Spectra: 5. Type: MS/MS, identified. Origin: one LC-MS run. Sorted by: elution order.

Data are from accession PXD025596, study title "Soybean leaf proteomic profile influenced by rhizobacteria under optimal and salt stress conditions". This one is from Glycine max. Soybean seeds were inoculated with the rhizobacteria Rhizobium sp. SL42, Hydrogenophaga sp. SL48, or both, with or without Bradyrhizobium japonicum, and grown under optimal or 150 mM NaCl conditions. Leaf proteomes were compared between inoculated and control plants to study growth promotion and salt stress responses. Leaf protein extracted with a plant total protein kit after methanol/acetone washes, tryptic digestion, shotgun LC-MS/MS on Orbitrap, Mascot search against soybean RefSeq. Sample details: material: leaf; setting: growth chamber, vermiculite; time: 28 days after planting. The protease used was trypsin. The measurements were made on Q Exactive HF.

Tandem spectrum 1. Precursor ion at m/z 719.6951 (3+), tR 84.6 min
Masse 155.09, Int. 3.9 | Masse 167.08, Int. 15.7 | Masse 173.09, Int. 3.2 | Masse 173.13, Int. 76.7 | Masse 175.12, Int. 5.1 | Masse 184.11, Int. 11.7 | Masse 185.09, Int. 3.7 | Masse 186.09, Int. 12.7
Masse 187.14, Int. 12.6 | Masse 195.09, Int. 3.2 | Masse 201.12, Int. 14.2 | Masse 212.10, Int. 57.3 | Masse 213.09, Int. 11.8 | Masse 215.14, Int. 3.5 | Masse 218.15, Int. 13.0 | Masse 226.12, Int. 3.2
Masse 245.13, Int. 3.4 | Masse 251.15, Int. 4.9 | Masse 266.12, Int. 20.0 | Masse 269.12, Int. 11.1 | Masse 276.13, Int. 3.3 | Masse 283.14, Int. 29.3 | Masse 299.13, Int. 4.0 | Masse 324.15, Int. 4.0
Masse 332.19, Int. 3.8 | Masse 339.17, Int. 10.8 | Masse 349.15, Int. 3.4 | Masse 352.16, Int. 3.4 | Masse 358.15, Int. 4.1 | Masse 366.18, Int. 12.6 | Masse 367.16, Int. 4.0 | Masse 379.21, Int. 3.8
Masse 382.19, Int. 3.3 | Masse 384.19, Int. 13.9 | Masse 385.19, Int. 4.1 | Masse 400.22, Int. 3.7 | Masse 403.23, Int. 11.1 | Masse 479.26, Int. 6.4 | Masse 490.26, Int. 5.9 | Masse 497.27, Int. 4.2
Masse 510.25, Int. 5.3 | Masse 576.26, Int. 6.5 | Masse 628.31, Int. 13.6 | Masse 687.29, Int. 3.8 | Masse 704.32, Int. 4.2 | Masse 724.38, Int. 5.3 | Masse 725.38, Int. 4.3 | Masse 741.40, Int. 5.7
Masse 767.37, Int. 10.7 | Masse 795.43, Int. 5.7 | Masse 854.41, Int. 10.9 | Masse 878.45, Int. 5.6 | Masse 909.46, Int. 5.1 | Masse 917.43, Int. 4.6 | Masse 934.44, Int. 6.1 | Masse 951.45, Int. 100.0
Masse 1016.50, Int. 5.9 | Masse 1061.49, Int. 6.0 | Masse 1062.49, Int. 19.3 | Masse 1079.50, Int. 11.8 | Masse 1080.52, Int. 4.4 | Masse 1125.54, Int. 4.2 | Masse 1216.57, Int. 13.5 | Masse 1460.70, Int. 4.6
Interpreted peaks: y(2) +AK at 218.15, y(4) +GQ at 403.23, y(5) +S at 490.26, y(8) +GGY at 767.37, y(8)^2+ at 384.19, y(9) +S at 854.41, y(10) +P at 951.45, y(11) +Q at 1079.50, y(12) +H at 1216.57, y(14) +MI at 1460.70, b(2) +SL at 201.12, b(14)^2+ at 724.38, y(10)-17 at 934.44, y(11)-18 at 1061.49, y(11)-17 at 1062.49, a(2) at 173.13, PS-18 internal at 167.08, AT internal at 173.09, PN-28 internal at 184.11, PS internal at 185.09, NA internal at 186.09, TI-28 internal at 187.14, PN internal at 212.10, TI internal at 215.14, QP internal at 226.12, IM internal at 245.13, IH internal at 251.15, HQ internal at 266.12, PNA internal at 283.14, PSGG internal at 299.13, IHQ internal at 379.21, MIH internal at 382.19, NATI internal at 400.22, PNATI internal at 497.27, PNATIM internal at 628.31
Leading candidate: SLPNATIMIHQPSGGYSGQAK (99%)

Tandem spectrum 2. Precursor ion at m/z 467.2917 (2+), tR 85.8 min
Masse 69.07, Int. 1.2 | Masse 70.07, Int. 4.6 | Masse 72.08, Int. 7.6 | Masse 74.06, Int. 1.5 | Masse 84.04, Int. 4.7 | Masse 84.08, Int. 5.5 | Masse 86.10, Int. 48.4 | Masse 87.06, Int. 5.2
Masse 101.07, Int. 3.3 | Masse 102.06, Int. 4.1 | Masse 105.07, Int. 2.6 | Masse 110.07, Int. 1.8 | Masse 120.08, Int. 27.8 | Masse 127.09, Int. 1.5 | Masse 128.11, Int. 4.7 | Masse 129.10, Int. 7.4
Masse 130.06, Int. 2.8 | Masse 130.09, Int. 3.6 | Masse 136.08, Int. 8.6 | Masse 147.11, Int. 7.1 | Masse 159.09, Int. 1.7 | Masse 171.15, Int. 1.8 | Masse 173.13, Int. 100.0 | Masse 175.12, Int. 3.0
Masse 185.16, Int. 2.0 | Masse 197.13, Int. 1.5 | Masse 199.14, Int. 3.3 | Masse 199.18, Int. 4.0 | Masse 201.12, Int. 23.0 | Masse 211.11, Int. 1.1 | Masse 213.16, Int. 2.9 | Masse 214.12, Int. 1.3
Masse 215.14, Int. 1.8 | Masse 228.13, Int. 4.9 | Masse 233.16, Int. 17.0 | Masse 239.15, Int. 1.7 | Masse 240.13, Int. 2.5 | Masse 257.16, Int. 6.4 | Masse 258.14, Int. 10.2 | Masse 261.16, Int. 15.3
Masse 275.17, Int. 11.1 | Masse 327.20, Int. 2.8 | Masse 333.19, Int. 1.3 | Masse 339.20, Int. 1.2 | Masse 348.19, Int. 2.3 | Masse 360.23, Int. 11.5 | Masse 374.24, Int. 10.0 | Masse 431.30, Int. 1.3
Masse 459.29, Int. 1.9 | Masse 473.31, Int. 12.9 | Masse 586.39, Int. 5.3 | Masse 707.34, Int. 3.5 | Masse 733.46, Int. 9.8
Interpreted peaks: y(1) +K at 147.11, y(2) +Q at 275.17, y(3) +V at 374.24, y(4) +V at 473.31, y(5) +I at 586.39, y(6) +F at 733.46, b(2) +SI at 201.12, b(3) +F at 348.19, y(1)-18 at 129.10, y(1)-17 at 130.09, y(2)-18 at 257.16, y(2)-17 at 258.14, a(2) at 173.13, VV-28 internal at 171.15, IV-28 internal at 185.16, VV internal at 199.14, IV internal at 213.16, VQ internal at 228.13, IF-28 internal at 233.16, IF internal at 261.16, VVQ internal at 327.20, FIV internal at 360.23, FIVV internal at 459.29, imm. V at 72.08, imm. Q-17 at 84.04, imm. K-17 at 84.08, imm. L/I at 86.10, imm. Q at 101.07, imm. F at 120.08
Leading candidate: SIFIVVQK (99%)

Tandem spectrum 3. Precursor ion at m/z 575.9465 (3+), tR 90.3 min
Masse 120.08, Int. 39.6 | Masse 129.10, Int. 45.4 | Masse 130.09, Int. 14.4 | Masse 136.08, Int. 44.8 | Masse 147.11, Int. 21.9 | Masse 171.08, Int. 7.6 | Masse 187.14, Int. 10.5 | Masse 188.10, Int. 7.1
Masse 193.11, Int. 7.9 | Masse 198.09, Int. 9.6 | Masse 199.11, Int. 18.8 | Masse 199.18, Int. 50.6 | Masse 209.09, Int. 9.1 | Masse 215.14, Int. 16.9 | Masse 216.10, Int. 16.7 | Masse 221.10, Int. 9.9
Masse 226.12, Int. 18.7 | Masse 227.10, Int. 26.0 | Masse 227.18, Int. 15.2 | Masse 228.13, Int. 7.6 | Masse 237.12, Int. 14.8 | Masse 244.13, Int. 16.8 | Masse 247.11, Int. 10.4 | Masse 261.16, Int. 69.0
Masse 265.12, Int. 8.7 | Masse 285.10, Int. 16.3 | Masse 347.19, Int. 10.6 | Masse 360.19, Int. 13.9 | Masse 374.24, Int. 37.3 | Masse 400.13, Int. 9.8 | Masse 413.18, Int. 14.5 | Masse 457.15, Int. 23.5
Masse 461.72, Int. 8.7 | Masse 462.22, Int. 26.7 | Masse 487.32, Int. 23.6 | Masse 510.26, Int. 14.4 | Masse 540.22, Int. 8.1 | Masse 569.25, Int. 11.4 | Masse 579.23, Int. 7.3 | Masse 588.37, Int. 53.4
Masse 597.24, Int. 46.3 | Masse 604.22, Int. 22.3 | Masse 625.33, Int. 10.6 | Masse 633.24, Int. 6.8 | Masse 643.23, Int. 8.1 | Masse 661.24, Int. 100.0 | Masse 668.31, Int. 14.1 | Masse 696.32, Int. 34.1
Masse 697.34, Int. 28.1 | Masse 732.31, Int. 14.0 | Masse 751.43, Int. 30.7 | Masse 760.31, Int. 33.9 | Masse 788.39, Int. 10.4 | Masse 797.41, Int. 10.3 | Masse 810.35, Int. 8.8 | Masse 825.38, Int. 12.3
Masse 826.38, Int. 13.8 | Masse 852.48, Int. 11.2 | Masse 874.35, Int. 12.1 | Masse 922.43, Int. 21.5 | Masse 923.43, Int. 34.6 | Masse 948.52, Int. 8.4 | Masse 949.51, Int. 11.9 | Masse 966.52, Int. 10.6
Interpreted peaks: y(1) +K at 147.11, y(2) +N at 261.16, y(3) +I at 374.24, y(4) +L at 487.32, y(5) +T at 588.37, y(6) +Y at 751.43, y(7) +T at 852.48, y(8) +N at 966.52, b(2) +HM[Oxidation] at 285.10, b(3) +D at 400.13, b(4) +G at 457.15, b(5) +F at 604.22, b(6) +G at 661.24, b(7) +V at 760.31, b(8) +N at 874.35, y(1)-18 at 129.10, y(1)-17 at 130.09, y(2)-17 at 244.13, y(8)-18 at 948.52, b(2)-64 at 221.10, b(5)-64 at 540.22, b(6)-64 at 597.24, b(6)-18 at 643.23, b(8)-64 at 810.35, a(6) at 633.24, a(7) at 732.31, TL-28 internal at 187.14, NT-28 internal at 188.10, NT-18 internal at 198.09, LI-28 internal at 199.18, TL internal at 215.14, NT internal at 216.10, LI internal at 227.18, IN internal at 228.13, TY-28 internal at 237.12, TY-18 internal at 247.11, TY internal at 265.12, imm. F at 120.08, imm. Y at 136.08
Leading candidate: HM[Oxidation]DGFGVNTYTLINK (99%)

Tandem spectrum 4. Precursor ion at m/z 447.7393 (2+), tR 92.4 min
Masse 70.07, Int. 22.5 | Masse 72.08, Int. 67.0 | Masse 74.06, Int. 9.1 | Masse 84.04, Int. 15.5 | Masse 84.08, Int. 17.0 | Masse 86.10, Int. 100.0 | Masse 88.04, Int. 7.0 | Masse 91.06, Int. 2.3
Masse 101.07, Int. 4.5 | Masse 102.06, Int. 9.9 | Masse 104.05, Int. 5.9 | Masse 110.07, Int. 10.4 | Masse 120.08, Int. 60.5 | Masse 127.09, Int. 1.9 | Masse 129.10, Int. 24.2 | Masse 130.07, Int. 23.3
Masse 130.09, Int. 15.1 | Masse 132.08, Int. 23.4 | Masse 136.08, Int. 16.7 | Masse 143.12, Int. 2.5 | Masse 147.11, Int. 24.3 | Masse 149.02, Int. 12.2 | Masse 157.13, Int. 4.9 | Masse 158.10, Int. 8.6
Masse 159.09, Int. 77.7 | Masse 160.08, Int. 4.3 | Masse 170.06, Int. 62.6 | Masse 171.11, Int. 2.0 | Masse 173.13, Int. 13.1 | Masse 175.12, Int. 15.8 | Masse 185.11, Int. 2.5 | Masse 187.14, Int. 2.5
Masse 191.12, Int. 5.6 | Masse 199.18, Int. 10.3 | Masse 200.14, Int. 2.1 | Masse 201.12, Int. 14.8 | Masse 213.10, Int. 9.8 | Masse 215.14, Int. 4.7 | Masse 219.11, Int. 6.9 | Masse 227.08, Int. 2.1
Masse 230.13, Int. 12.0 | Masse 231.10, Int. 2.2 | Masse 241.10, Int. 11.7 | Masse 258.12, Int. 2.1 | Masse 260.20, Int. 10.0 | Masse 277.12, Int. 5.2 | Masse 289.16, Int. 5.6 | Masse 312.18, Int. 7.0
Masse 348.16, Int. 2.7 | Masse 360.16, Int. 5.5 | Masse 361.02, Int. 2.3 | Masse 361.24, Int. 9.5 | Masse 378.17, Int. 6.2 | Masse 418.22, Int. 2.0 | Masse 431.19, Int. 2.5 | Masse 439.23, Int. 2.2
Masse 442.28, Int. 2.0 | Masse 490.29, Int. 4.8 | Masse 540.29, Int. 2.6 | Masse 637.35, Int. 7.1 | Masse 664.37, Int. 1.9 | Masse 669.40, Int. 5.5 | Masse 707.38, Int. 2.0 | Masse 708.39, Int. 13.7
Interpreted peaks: y(1) +K at 147.11, y(2) +L at 260.20, y(3) +T at 361.24, y(4) +E at 490.29, y(5) +F at 637.35, y(6) +A at 708.39, b(2) +WA at 258.12, y(1)-18 at 129.10, y(1)-17 at 130.09, a(2) at 230.13, precursor-17^2+ at 439.23, AFE internal at 348.16, FET internal at 378.17, imm. T at 74.06, imm. E-18 at 84.04, imm. K-17 at 84.08, imm. L/I at 86.10, imm. E at 102.06, imm. F at 120.08, imm. W at 159.09
Leading candidate: WAFETLK (99%)

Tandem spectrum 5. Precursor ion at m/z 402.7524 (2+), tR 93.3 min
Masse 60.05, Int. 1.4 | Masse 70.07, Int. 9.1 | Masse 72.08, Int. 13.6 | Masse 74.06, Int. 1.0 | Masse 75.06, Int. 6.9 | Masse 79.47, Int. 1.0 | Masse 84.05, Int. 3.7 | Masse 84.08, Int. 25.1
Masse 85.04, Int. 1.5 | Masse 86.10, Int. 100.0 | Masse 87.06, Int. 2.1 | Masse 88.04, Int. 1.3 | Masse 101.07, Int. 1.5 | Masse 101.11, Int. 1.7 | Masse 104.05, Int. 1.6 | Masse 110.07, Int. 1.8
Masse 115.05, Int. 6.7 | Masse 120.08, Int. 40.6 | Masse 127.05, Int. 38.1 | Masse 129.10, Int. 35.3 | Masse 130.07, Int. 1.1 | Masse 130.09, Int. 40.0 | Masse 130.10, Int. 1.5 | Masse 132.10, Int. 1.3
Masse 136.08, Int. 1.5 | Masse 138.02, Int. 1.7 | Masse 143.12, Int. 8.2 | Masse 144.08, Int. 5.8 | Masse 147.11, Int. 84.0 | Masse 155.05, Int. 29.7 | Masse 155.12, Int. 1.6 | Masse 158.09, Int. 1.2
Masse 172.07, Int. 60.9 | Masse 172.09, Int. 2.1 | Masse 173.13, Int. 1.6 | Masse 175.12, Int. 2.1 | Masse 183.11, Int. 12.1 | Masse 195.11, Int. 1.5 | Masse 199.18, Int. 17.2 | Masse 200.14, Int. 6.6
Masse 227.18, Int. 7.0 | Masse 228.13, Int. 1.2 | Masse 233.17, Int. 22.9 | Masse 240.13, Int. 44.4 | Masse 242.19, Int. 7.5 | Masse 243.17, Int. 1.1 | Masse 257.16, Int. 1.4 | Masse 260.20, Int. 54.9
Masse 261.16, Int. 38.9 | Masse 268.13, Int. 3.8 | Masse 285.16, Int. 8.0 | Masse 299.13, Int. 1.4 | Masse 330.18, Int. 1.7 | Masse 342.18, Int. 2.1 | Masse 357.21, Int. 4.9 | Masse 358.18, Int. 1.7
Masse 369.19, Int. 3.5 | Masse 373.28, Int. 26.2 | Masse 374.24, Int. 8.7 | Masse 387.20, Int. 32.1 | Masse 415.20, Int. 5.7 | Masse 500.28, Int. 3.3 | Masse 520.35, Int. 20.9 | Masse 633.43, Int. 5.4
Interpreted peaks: y(1) +K at 147.11, y(2) +L at 260.20, y(3) +I at 373.28, y(4) +F at 520.35, y(5) +L at 633.43, y(6)^2+ +N at 374.24, b(2) +GN at 172.07, b(3) +L at 285.16, y(1)-18 at 129.10, y(1)-17 at 130.09, y(2)-18 at 242.19, y(2)-17 at 243.17, b(2)-17 at 155.05, b(3)-17 at 268.13, b(4)-17 at 415.20, a(2) at 144.08, a(3) at 257.16, IL-28 internal at 199.18, NL-28 internal at 200.14, IL internal at 227.18, NL internal at 228.13, LF-28 internal at 233.17, LF internal at 261.16, imm. K-17 at 84.08, imm. L/I at 86.10, imm. N at 87.06, imm. K at 101.11, imm. F at 120.08
Leading candidate: GNLFILK (98%)